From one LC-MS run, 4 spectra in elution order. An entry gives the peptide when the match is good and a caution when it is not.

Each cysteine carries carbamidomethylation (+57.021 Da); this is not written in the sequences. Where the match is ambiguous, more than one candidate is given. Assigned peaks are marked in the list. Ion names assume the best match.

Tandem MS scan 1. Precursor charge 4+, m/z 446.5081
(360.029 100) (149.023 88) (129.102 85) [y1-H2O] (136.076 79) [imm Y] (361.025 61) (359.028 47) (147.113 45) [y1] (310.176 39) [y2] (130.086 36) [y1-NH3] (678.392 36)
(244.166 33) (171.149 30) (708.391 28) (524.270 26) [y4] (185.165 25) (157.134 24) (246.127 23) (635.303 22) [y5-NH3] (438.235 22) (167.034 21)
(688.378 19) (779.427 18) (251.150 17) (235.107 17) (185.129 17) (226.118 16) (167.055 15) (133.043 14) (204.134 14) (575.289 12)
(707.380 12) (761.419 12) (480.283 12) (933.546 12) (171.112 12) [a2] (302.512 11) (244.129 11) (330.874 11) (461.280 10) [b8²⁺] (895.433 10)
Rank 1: PTDKPLRLPLQDVYK
Confidence in the match: 90%
Other candidates: none
Bonds covered: 4 of 14; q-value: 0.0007; Measured neutral mass: 1782.003 Da

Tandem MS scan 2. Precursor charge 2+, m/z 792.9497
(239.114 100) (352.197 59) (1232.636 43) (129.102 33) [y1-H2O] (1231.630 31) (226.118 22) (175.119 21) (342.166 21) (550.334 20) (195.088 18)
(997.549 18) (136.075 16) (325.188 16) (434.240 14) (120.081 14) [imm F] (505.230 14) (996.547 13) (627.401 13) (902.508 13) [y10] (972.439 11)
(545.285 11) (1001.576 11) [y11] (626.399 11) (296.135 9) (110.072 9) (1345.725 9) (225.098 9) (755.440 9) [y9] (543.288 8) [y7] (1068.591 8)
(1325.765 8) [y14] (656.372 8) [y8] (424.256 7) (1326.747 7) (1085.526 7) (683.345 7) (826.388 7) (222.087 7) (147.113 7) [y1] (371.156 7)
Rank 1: MKPQVVFVLGGPGAGK
Confidence in the match: 90%
Other candidates: none
Bonds covered: 7 of 15; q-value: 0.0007; Measured neutral mass: 1583.885 Da

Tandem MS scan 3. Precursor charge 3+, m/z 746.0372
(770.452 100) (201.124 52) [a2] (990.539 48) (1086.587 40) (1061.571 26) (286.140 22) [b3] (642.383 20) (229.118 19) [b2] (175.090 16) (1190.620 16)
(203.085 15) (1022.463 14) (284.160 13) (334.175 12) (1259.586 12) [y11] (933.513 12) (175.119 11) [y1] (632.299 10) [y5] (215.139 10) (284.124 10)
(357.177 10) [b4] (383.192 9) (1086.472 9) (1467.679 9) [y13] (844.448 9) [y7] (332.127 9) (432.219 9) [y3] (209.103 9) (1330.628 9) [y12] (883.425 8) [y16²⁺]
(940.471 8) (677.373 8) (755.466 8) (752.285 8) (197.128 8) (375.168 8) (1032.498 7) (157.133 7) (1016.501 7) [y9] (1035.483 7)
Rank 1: DLGAIAQVHAENGDIVAEEQR with an M+1 precursor
Confidence in the match: 99%
Other candidates: none
Bonds covered: 12 of 20; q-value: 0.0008; Measured neutral mass: 2235.090 Da (M+1 peak)

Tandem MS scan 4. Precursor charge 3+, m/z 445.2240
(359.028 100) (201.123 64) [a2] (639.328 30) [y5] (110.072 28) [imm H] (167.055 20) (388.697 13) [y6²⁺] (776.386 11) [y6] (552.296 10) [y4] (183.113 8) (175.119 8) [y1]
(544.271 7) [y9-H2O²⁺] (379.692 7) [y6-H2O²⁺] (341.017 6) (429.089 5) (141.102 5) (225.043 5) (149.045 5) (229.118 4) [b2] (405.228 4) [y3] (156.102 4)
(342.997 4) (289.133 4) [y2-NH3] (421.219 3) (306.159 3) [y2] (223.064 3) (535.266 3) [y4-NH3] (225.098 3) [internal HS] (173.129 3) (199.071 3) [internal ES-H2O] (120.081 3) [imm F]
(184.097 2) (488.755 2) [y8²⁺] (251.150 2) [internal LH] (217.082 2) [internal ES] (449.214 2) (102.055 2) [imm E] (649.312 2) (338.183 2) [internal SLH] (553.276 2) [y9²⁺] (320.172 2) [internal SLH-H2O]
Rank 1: DLESLHSFVMR
Confidence in the match: 75%
Other candidates: none
Measured neutral mass: 1332.650 Da

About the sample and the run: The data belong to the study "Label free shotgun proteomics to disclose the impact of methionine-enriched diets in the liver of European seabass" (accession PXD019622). Organism(s): Dicentrarchus labrax. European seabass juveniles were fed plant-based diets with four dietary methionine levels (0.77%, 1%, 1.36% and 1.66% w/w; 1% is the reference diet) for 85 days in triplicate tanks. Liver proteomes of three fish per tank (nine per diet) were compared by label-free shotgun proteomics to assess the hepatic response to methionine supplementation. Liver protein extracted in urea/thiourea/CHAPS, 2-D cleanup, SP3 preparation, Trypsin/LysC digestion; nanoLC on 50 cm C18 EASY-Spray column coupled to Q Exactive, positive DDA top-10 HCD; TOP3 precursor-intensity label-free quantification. Sample conditions: material: liver; time: 85 days of feeding. Digestion enzyme: trypsin. Mass spectrometer: Q Exactive.